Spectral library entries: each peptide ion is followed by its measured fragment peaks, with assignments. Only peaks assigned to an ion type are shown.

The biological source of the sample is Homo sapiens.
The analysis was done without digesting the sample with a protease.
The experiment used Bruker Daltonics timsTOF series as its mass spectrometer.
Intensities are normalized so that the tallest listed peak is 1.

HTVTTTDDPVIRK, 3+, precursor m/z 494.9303
239.106: 0.03 [b2]
306.708: 0.09 [y5^2+]
416.290: 0.20 [y3]
421.212: 0.15 [b4-H2O]
439.223: 0.11 [b4]
515.360: 0.45 [y4]
522.261: 0.21 [b5-H2O]
534.229: 0.04 [b10^2+]
540.272: 0.12 [b5]
595.384: 0.08 [y5-NH3]
612.414: 1.00 [y5]
614.309: 0.04 [y11-NH3^2+]
623.305: 0.10 [b6-H2O]
641.325: 0.06 [b6]
709.424: 0.04 [y6-H2O]
727.438: 0.19 [y6]
738.336: 0.06 [b7-H2O]
756.346: 0.12 [b7]
825.454: 0.05 [y7-NH3]
842.470: 0.22 [y7]
853.365: 0.18 [b8-H2O]
871.366: 0.41 [b8]
943.523: 0.05 [y8]
1044.571: 0.04 [y9]
1145.595: 0.04 [y10]
Confidence: 99%

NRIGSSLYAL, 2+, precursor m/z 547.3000
510.277: 0.01 [b5-H2O]
528.284: 0.04 [b5]
529.280: 0.02 [b5 M+1]
587.322: 0.06 [a6]
597.307: 0.11 [b6-H2O]
615.317: 0.27 [b6]
700.403: 0.36 [a7]
728.400: 1.00 [b7]
863.468: 0.32 [a8]
874.443: 0.03 [b8-NH3]
891.463: 0.64 [b8]
934.506: 0.17 [a9]
962.500: 0.28 [b9]
Confidence: 99%

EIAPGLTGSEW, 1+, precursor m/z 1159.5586
440.245: 0.08 [a5]
468.239: 0.19 [b5]
553.333: 0.20 [a6]
579.236: 0.26 [y5]
581.324: 0.23 [b6]
664.366: 0.18 [b7-H2O]
682.365: 0.17 [b7]
692.325: 0.14 [y6]
739.397: 0.11 [b8]
826.421: 0.11 [b9]
846.398: 1.00 [y8]
917.432: 0.27 [y9]
955.470: 0.10 [b10]
Confidence: 99%

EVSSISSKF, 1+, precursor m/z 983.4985
285.151: 0.08 [int(SSK-H2O)]
294.174: 0.05 [y2]
303.159: 0.08 [int(SSK)]
375.184: 0.06 [a4]
381.208: 0.07 [y3]
385.163: 0.20 [b4-H2O]
403.173: 0.15 [b4]
450.235: 0.05 [y4-H2O]
468.240: 0.55 [y4]
488.265: 0.14 [a5]
498.252: 0.33 [b5-H2O]
516.265: 0.28 [b5]
581.323: 0.28 [y5]
585.285: 0.24 [b6-H2O]
603.290: 0.23 [b6]
650.343: 0.03 [y6-H2O]
668.354: 0.29 [y6]
672.317: 0.10 [b7-H2O]
690.322: 0.15 [b7]
737.377: 0.03 [y7-H2O]
755.388: 0.34 [y7]
818.421: 0.29 [b8]
854.459: 0.07 [y8]
965.488: 1.00 [precursor-H2O]
Confidence: 99%